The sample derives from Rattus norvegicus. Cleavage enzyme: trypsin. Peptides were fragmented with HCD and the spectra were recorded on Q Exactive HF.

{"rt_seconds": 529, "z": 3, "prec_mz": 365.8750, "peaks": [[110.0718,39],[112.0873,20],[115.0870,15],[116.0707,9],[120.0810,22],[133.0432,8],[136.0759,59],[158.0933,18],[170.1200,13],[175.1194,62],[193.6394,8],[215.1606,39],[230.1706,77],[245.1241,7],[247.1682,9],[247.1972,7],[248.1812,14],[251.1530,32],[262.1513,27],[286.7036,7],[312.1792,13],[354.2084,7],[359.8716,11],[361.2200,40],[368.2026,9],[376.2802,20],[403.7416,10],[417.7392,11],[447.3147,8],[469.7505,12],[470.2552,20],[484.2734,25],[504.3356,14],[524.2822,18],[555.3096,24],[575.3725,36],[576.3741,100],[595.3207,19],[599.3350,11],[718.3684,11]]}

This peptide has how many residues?
The peptide is 7 residues long.

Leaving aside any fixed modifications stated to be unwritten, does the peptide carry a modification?
Affirmative: a TMT 6/10/11-plex tag on the N-terminus.

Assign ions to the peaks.
* 175.1194 = y1 +R
* 262.1513 = y2 +S
* 361.2200 = y3 +V
* 524.2822 = y4 +Y
* 595.3207 = y5 +A
* 193.6394 = b1^2+ +[+229.1629]-R
* 251.1530 = b2^2+ +D
* 368.2026 = b4^2+ +AY
* 417.7392 = b5^2+ +V
* 158.0933 = y1-NH3
* 245.1241 = y2-NH3
* 484.2734 = b2-NH3
* 555.3096 = b3-NH3
* 718.3684 = b4-NH3
* 359.8716 = precursor-H2O^3+
* 112.0873 = imm(R-NH3)
* 136.0759 = imm(Y)
* 230.1706 = intact tag

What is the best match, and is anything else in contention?
[+229.1629]-RDAYVSR
Probability: 99%
Other contenders: none found

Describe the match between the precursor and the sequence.
That is an error of -0.3 ppm, since the calculated m/z is 365.8751.

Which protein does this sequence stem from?
Glutathione reductase (Gsr, P70619), residues 45 to 51.

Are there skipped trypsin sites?
Missed sites: 1, after R1.